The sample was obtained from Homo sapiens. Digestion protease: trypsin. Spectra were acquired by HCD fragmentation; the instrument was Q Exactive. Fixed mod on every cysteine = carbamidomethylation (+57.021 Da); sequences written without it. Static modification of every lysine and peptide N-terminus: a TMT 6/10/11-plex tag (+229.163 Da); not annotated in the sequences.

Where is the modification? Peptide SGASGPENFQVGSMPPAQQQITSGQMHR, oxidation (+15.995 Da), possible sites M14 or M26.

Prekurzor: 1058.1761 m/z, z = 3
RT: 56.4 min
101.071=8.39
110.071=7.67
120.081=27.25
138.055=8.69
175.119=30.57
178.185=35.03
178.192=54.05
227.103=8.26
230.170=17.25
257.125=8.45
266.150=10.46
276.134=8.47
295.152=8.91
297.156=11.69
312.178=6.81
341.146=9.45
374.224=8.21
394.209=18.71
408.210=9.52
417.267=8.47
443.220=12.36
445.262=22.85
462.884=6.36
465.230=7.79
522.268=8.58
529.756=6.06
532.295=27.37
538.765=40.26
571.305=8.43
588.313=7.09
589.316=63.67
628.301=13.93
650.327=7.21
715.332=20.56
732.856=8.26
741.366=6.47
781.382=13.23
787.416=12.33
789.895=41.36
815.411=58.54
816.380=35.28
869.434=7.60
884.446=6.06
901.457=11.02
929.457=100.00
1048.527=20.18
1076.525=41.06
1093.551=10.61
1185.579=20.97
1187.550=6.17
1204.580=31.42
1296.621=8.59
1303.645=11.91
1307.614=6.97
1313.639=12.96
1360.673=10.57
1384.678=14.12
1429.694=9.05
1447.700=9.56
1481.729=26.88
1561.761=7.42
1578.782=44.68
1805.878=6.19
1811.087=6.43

A modification at M14 accounts for y14^2 at 789.895, y7 at 816.380 and y14 at 1578.782, whereas one at M26 does not. M14 bears the modification, and the peptide is SGASGPENFQVGSM(ox)PPAQQQITSGQMHR.

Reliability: 98%
What each peak is: y1 +R 175.119; y2 +H 312.178; y3 +M 443.220; y5 +GQ 628.301; y6 +S 715.332; y7 +T 816.380; y10 +QQI 1185.579; y11 +Q 1313.639; y12 +A 1384.678; y13 +P 1481.729; y13^2 741.366; y14 +P 1578.782; y14^2 789.895; b2 +SG 374.224; b3 +A 445.262; b4 +S 532.295; b5 +G 589.316; b7 +PE 815.411; b8 +N 929.457; b9 +F 1076.525; b10 +Q 1204.580; b11 +V 1303.645; b12 +G 1360.673; b13 +S 1447.700; y2-17 295.152; y11-17 1296.621; y13-17^2 732.856; y14-17 1561.761; y14-17^2 781.382; y17-64 1805.878; b5-18 571.305; b10-17 1187.550; b13-18 1429.694; a3 417.267; a7 787.416; a8 901.457; a9 1048.527; internal PE 227.103; internal QQ 257.125; internal PPA 266.150; internal FQ 276.134; internal PAQ 297.156; internal PEN 341.146; internal PPAQ 394.209; internal PPAQQ 522.268; internal PPAQQQ 650.327; imm Q 101.071; imm H 110.071; imm F 120.081; tag ion 230.170